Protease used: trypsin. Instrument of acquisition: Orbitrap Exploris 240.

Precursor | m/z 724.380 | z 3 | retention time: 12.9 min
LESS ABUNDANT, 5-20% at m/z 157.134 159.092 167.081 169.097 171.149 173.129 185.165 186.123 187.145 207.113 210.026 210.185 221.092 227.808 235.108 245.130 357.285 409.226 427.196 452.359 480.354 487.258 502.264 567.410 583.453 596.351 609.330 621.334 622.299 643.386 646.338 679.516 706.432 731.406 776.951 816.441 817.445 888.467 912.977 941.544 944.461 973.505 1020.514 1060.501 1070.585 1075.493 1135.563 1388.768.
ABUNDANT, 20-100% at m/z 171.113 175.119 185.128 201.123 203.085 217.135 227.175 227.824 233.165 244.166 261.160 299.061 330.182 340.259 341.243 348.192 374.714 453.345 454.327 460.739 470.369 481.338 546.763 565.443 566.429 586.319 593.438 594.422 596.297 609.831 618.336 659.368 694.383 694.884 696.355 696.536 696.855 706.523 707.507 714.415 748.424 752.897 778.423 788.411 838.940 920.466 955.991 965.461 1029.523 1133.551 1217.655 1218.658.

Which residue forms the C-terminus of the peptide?
Arginine (R).

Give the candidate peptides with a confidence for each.
IFSFTALTVVGDGN[+0.9840]GRVGFGR - 99%

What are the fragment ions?
y1 175.119
a2 233.165
b2 261.160
b3-H2O 330.182
b3 348.192
y7++ 374.714
y9++ 460.739
y11++ 546.763
y14++ 696.355
y14++ iso1 696.855
y7 748.424
y15++ 752.897
y16++ 788.411
y17++ 838.940
y9 920.466
y19++ 955.991
y20-H2O++ 1020.514
y20++ 1029.523
y11-NH3 1075.493

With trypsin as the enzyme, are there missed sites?
1, on the C-terminal side of R16.

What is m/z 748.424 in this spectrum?
The peak at m/z 748.424 comes from y7, that is, the last 7 residues (GRVGFGR), charge 1+.

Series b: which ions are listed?
b2 and b3.

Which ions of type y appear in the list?
y1, y7, y9, y11, y14, y15, y16, y17, y19 and y20.